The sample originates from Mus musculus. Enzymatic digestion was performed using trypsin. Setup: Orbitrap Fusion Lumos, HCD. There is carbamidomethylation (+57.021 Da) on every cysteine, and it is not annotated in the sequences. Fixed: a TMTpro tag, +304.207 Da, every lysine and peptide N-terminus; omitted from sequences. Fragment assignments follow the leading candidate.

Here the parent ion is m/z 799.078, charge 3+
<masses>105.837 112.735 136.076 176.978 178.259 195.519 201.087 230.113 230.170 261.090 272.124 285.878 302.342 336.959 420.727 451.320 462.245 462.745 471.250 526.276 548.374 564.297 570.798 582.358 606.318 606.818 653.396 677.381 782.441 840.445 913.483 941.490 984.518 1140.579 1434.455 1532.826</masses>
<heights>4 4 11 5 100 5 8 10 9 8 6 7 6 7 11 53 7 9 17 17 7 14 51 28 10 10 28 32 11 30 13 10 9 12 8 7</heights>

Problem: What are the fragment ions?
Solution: 136.076: imm(Y); 201.087: int. AE; 230.113: int. TQ; 261.090: int. ME; 272.124: int. AAE; 451.320: y1; 564.297: b3; 582.358: y2; 653.396: y3; 677.381: b4; 782.441: y4; 840.445: b5; 913.483: y5; 941.490: b6; 984.518: y6; 1140.579: b8

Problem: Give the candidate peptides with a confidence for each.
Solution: SGDLYTQAAEAAMEAMK
Chance of being right: 99%

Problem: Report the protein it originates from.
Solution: Eukaryotic elongation factor 2 kinase (Eef2k, O08796), residues 688 to 704.